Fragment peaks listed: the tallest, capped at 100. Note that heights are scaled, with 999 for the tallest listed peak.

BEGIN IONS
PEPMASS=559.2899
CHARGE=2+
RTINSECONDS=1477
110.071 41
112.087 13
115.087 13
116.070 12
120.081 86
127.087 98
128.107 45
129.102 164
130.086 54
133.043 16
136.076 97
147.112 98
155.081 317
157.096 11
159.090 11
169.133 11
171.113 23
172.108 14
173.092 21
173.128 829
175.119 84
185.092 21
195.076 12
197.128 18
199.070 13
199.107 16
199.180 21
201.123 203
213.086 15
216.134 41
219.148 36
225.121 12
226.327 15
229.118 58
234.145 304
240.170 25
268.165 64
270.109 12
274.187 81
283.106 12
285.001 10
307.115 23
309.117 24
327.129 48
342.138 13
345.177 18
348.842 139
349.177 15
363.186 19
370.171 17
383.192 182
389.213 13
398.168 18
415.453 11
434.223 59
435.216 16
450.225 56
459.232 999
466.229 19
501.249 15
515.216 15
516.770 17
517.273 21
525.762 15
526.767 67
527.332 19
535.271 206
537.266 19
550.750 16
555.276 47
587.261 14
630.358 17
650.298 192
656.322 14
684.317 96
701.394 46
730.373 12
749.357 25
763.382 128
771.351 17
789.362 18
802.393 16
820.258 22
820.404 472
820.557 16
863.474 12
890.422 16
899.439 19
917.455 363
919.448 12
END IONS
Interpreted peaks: {"y1": 147.112, "y2": 234.145, "y3": 363.186, "y4": 434.223, "y5": 535.271, "y6": 650.298, "y7": 763.382, "y8": 820.404, "y9": 917.455, "y9 2+": 459.232, "b2": 201.123, "y1-H2O": 129.102, "y1-NH3": 130.086, "y2-H2O": 216.134, "y3-H2O": 345.177, "y8-H2O": 802.393, "y9-H2O": 899.439, "y9-H2O 2+": 450.225, "a2": 173.128, "internal-PG-CO": 127.087, "internal-PG": 155.081, "internal-GL": 171.113, "internal-TA": 173.092, "internal-LD": 229.118, "internal-LPG": 268.165, "internal-PGLD": 383.192, "internal-PGLDTA": 555.276}
Sequences that fit:
1) SLPGLDTAESK (very strong, 99%)
Chemical formula: C47H80N12O19; Calculated mass: 1116.5663 Da; Error: -0.9 ppm; Share of listed intensity explained: 75%; Source protein: UPF0764 protein C16orf89 (C16orf89, Q6UX73); Protein's organism: Homo sapiens; Order taken from the database: S1-L2

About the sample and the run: The sample originates from Homo sapiens. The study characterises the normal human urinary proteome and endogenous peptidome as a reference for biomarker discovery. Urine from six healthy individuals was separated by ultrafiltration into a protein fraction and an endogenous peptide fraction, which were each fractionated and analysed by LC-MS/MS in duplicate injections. The sample: material: urine; clinical group: healthy; extract: protein fraction (ultrafiltration retentate, digested); fraction: fraction 3-5; method: LC-MS/MS, Q Exactive. The experiment used HCD for fragmentation.